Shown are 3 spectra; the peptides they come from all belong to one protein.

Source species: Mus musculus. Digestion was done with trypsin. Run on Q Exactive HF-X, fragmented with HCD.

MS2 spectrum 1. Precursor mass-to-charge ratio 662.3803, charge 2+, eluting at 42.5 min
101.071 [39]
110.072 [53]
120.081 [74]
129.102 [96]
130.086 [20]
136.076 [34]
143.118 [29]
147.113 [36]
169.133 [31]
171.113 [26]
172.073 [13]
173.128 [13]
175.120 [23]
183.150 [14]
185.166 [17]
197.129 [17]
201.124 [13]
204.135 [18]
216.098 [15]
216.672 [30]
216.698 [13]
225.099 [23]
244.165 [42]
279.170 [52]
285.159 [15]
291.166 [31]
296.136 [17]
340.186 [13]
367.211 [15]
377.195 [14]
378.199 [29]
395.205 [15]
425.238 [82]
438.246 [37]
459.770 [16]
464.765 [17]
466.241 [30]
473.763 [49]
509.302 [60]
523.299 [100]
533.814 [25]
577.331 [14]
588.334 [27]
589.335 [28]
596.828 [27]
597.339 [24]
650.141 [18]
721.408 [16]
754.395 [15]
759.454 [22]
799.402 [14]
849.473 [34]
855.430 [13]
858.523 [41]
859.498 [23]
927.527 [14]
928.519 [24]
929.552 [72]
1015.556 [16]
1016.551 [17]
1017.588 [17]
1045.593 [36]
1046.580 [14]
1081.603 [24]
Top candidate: VASHAVRQPVFL, 0.99
What each peak is:
b10++: 523.299
b8++: 425.238
F immonium: 120.081
y8: 929.552
H immonium: 110.072
y2: 279.170
b9++: 473.763
y7: 858.523
Q immonium: 101.071
a5: 438.246
b10: 1045.593
b8: 849.473
internal-PV-CO: 169.133
b5: 466.241
a2: 143.118
b11++: 596.828
b2: 171.113
y9++: 533.814
b9-H2O: 928.519
internal-SH: 225.099
y6: 759.454
internal-PV: 197.129
b9-H2O++: 464.765
internal-ASH: 296.136
b7: 721.408
b4: 395.205
a4: 367.211
y10++: 577.331
b4-H2O: 377.195

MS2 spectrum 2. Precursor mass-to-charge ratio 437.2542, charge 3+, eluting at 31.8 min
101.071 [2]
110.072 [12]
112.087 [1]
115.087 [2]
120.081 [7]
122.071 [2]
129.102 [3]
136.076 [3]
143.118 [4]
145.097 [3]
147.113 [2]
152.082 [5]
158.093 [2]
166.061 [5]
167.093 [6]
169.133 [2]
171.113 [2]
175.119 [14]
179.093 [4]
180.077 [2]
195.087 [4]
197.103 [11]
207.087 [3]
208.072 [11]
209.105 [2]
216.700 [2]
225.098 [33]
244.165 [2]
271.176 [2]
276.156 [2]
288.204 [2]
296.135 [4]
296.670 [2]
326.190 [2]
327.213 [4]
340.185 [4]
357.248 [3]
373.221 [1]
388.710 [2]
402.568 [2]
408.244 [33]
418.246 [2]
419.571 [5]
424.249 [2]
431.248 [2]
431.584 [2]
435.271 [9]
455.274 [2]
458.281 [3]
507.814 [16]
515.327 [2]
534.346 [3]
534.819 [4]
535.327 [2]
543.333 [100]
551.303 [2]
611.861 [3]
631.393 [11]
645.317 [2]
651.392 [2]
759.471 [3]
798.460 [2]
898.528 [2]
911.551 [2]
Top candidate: SHAVRQPVFLR, 0.99
What each peak is:
y9++: 543.333
b2: 225.098
y10+++: 408.244
y8++: 507.814
y1: 175.119
H immonium: 110.072
a2: 197.103
y5: 631.393
y3: 435.271
F immonium: 120.081
b3: 296.135
b6++: 340.185
internal-AV-CO: 143.118
y9-NH3++: 534.819
internal-AVR: 327.213
b2-H2O: 207.087
y10++: 611.861
y7++: 458.281
parent-H2O+++ M+1: 431.584
b5++: 276.156
y2: 288.204
b5: 551.303
Q immonium: 101.071
internal-AVRQ: 455.274
b7++: 388.710
parent-H2O+++: 431.248
y7-NH3: 898.528
y1-NH3: 158.093
y2-NH3: 271.176
internal-HA: 209.105
y3-NH3: 418.246
internal-AV: 171.113
R-NH3 immonium: 112.087

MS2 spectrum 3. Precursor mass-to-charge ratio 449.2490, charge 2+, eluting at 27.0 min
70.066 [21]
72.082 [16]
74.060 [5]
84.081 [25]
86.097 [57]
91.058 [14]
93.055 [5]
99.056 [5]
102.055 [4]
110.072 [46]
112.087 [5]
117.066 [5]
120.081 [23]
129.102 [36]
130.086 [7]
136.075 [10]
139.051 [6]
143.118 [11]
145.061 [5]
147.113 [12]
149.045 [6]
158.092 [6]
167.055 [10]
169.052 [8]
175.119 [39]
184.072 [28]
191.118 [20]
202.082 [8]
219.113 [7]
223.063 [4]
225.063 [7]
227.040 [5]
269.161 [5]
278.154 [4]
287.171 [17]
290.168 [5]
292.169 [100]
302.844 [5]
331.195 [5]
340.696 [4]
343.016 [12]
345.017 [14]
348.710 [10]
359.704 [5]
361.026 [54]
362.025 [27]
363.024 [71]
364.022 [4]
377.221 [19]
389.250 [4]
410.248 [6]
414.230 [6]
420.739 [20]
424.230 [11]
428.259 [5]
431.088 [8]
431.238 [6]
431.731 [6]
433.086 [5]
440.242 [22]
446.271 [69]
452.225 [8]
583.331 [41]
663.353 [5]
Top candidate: GSGLHGTLR, 0.99
What each peak is:
y5++: 292.169
y4: 446.271
L/I immonium: 86.097
H immonium: 110.072
y5: 583.331
y1: 175.119
b3-H2O: 184.072
parent-H2O++: 440.242
y8++: 420.739
y7++: 377.221
a5: 424.230
y6++: 348.710
b5: 452.225
b3: 202.082
y1-NH3: 158.092
T immonium: 74.060
R-NH3 immonium: 112.087
a2: 117.066
b2: 145.061
y4-H2O: 428.259
y3: 389.250

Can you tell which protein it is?
HECT domain E3 ubiquitin protein ligase 4 (Hectd4, E9Q2E4).